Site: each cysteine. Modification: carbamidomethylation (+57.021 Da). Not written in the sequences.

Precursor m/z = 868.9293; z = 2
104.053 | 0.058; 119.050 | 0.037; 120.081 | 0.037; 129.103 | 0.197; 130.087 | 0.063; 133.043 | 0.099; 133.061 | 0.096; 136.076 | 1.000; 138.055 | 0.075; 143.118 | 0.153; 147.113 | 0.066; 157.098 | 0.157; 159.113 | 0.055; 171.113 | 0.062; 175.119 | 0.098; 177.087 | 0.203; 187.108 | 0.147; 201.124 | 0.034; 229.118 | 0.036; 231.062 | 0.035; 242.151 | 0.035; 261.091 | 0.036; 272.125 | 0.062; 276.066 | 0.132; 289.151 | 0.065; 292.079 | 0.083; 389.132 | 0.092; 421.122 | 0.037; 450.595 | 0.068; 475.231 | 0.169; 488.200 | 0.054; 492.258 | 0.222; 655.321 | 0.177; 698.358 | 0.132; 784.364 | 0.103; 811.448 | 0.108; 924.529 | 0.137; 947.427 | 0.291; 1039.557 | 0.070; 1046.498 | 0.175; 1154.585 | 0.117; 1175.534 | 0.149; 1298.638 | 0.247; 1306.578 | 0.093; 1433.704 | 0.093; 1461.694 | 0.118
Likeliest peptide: GIAGRQDILDDSGYVSA 99%
PTMs: none
Monoisotopic mass: 1735.8377 Da
From protein: Tubulin polymerization-promoting protein family member 3 (TPPP3, A0A9L0T629)
Residues: 201-217
Precursor neutral mass: 1735.844 Da
Specificity: one end was not made by the enzyme
Ions assigned: 136.076 -> Y immonium | 1298.638 -> b13 | 177.087 -> y2 | 143.118 -> a2 | 187.108 -> int VS | 924.529 -> b9 | 698.358 -> b7 | 1461.694 -> b14 | 1154.585 -> b11 | 811.448 -> b8 | 1433.704 -> a14 | 1039.557 -> b10 | 171.113 -> b2 | 159.113 -> int VS-CO | 229.118 -> int DI | 242.151 -> b3 | 231.062 -> int DD | 201.124 -> int DI-CO

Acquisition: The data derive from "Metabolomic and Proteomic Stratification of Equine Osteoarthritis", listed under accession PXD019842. The analysed material came from Equus caballus. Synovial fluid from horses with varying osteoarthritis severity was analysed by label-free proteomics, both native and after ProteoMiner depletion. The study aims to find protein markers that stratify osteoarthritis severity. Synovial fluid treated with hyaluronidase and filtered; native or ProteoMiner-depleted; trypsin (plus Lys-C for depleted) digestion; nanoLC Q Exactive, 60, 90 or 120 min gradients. Sample details: material: synovial fluid; extract: ProteoMiner depleted. The digestion used trypsin. Acquisition instrument: Q Exactive.